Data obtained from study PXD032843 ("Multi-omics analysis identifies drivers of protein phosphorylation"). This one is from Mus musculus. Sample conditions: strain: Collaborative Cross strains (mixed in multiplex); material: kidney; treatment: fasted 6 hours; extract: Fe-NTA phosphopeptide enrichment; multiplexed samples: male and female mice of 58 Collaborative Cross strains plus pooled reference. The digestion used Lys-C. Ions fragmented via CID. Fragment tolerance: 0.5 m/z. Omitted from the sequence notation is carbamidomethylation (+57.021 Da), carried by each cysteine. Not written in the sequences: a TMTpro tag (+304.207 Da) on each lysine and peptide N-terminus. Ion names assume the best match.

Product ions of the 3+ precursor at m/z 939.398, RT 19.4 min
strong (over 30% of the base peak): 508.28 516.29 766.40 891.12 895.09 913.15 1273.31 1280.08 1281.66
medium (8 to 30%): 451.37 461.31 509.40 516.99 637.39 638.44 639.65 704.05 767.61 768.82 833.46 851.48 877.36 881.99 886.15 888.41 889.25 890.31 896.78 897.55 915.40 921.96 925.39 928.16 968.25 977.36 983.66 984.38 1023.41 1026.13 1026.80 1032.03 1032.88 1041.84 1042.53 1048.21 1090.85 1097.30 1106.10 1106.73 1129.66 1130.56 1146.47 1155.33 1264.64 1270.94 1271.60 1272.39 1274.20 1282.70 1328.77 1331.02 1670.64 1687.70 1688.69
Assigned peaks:
451.37: y1
508.28: y2
637.39: y3
766.40: y4
516.29: y6^2+
1146.47: y7
704.05: y9^2+
897.55: y12^2+
983.66: y14^2+
1048.21: y15^2+
1129.66: y16^2+
851.48: b4
1023.41: b6
1281.66: b8
1670.64: b11
1026.13: b14^2+
1090.85: b15^2+
1155.33: b16^2+
877.36: y5-NH3
461.31: b2-H3PO4
925.39: b6-H3PO4
1687.70: b12-H3PO4
913.15: b13-H3PO4^2+
1106.10: b16-H3PO4^2+
509.40: y2 isotope
638.44: y3 isotope
1282.70: b8 isotope
1688.69: b12-H3PO4 isotope
Possible identities:
* SS[Phospho]YEGDEEEEMDHQEEGK 65%
* S[Phospho]SYEGDEEEEMDHQEEGK 30%
The doubt is over which residue is modified.
From protein: Ubiquitin carboxyl-terminal hydrolase 4 (Usp4, P35123); Protein's organism: Mus musculus